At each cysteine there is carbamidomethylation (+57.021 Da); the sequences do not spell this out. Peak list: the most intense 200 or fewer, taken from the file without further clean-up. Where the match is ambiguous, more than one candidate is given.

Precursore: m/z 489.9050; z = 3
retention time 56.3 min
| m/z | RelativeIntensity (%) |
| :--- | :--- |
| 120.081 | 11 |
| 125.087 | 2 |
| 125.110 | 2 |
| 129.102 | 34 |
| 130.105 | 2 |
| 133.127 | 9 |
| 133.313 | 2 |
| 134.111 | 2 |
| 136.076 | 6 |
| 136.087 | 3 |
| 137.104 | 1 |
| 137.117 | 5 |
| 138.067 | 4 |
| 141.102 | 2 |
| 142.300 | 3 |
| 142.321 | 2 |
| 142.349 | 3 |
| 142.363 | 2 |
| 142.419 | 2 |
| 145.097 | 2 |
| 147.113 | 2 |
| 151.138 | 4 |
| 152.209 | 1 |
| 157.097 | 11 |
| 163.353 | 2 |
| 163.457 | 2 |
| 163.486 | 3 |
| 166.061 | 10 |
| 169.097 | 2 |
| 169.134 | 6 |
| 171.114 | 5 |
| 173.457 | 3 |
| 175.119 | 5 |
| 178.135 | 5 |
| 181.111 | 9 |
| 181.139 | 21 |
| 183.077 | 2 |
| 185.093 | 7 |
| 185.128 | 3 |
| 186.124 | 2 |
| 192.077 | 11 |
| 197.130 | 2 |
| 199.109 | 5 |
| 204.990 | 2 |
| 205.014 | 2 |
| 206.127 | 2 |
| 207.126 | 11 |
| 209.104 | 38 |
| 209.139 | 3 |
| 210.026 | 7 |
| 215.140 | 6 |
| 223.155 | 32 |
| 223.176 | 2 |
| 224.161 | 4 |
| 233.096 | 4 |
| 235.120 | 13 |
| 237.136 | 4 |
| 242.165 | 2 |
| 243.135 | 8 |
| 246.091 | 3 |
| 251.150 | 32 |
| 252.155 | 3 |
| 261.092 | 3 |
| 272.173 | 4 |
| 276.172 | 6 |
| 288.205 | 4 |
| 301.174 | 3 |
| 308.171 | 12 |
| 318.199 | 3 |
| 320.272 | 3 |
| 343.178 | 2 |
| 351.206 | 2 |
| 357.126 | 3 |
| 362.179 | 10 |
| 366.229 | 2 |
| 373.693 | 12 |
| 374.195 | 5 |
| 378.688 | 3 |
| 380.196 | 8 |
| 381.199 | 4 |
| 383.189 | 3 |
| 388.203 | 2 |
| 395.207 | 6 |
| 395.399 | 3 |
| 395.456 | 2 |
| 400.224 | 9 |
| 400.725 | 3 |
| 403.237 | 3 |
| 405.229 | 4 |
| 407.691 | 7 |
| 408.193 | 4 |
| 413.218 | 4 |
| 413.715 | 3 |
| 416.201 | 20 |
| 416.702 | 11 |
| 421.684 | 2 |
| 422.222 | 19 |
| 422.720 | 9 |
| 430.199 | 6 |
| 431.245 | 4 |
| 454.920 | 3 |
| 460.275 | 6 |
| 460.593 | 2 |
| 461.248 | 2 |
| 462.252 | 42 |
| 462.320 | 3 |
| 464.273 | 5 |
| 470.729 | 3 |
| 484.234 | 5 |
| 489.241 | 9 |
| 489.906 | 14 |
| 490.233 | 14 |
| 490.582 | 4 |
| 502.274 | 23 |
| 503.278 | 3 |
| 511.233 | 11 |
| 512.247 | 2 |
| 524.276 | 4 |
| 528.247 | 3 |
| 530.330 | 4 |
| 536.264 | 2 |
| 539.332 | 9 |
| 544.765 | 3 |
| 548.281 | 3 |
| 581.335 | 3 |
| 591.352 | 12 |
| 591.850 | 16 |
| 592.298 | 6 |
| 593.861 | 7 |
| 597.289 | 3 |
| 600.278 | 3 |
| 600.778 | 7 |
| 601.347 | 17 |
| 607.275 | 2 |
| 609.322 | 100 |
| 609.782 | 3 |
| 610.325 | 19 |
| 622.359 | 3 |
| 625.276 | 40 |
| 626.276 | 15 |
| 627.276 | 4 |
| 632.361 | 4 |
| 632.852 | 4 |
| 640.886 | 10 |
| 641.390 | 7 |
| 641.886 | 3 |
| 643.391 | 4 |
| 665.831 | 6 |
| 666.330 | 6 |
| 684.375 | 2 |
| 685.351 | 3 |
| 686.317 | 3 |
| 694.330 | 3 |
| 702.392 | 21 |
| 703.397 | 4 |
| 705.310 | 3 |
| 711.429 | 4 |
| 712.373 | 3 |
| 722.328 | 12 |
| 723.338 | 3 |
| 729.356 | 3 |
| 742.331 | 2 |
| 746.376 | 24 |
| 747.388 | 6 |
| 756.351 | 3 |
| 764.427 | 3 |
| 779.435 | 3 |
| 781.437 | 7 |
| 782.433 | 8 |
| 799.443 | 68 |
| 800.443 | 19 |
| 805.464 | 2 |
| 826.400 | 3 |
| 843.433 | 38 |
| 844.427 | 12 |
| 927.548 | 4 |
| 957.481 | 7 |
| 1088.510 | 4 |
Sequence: HLEMNPHFGSHR[Label:13C(6)]
Assignment confidence: 99%
Modified residues: a heavy SILAC label on R12
Theoretical neutral mass: 1466.6933 Da
Precursor error: -0.1 ppm
Explained intensity: 45%
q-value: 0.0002
From protein: ATP-dependent RNA helicase A (DHX9, Q08211)
Protein's organism: Homo sapiens
Observed mass: 1466.693 Da
Stretches of unproven order: none
Fragment assignments: y5 609.322, y4 462.252, b5 625.276, y7 843.433, b2 251.150, a2 223.155, y6 746.376, y1 181.139, y5 isotope 610.325, y7++ 422.222, b5 isotope 626.276, parent+++ 489.906, int PH 235.120, b6 722.328, y6++ 373.693, b4 511.233, imm F 120.081, b3-H2O 362.179, y7++ isotope 422.720, int LE 243.135, b3 380.196, y10-NH3++ 600.778, y8 957.481, y5-NH3 592.298, y11++ isotope 666.330, b7++ 430.199, int LE-CO 215.140, y11++ 665.831, y6++ isotope 374.195, parent-NH3+++ 484.234, y3 405.229, b5 2nd isotope 627.276, y7-H2O++ 413.218, int EM-CO 233.096, y9 1088.510, a2 isotope 224.161, b3 isotope 381.199, y10-H2O++ 600.278, b6 isotope 723.338, y6-NH3 729.356, b6-NH3 705.310, y2 318.199, int MN 246.091, a6 694.330, y2-NH3 301.174, y8-NH3++ 470.729, b2 isotope 252.155, y7-NH3 826.400, y7-H2O++ isotope 413.715, int EM 261.092, y9++ 544.765, b5-H2O 607.275, b7-NH3++ 421.684, y3-NH3 388.203

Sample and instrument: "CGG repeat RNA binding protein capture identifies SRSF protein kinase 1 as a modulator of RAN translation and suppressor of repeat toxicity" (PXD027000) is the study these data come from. The sample analysed here came from Homo sapiens. Sample conditions: strain: HEK293T; material: cells; extract: FLAG pull-down of PP7-tagged RNA. Digestion was done with trypsin. Instrument used: Orbitrap Fusion. Fragmentation used: HCD.